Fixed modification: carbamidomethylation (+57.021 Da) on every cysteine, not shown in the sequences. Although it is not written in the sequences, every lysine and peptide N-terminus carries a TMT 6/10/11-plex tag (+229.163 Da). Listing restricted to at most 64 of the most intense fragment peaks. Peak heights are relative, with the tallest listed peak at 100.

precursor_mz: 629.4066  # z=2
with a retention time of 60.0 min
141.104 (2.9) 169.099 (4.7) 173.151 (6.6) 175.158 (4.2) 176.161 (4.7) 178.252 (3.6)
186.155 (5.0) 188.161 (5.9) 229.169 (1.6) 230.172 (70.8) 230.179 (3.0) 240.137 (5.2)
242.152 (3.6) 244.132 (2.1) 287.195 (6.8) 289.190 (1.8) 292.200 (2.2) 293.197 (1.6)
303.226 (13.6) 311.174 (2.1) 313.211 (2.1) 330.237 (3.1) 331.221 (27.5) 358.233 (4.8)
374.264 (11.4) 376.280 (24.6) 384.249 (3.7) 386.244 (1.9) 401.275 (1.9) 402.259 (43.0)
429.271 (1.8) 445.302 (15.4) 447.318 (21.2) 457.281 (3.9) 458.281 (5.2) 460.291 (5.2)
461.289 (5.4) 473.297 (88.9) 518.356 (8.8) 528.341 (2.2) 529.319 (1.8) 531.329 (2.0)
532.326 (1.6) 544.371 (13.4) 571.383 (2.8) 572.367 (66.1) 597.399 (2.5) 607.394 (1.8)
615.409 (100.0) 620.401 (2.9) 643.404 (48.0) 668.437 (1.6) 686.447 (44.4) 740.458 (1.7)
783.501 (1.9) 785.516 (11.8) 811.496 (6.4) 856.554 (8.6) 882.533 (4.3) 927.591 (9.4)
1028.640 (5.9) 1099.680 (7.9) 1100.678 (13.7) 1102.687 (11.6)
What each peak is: internal AP-CO (141.104) | internal AP (169.099) | whole tag (230.172) | internal APA (240.137) | internal AAV (242.152) | a1 (303.226) | internal APAA (311.174) | b1 (331.221) | a2 (374.264) | y1 (376.280) | b2-H2O (384.249) | b2 (402.259) | a3 (445.302) | y2 (447.318) | b3 (473.297) | y3 (518.356) | a4 (544.371) | b4 (572.367) | y4-H2O (597.399) | y4 (615.409) | prec-H2O++ (620.401) | b5 (643.404) | y5 (686.447) | b6 (740.458) | a7 (783.501) | y6 (785.516) | b7 (811.496) | y7 (856.554) | b8 (882.533) | y8 (927.591)
Rank 1: TAAVAPAAK, firm
Mass error: +10.2 ppm | Backbone bonds with an ion: 8 of 8 | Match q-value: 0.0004 | Taxon: Desulfitobacterium hafniense | Measured neutral mass: 1256.799 Da | Specificity: one end was not made by the enzyme

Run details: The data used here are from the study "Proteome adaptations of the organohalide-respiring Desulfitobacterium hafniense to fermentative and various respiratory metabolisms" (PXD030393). This sample is of Desulfitobacterium hafniense DCB-2 origin. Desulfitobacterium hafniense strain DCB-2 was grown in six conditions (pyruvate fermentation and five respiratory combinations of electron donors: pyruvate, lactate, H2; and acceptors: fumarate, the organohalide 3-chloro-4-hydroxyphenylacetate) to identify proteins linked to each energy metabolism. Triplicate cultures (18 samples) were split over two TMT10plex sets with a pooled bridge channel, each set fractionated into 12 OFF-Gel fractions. Conditions of this sample: strain: DCB-2; material: cells; extract: OFF-Gel peptide fraction; fraction: 12. Enzymatic digestion was performed using trypsin. The fragmentation method was HCD, and the measurements were made on Orbitrap Fusion Lumos.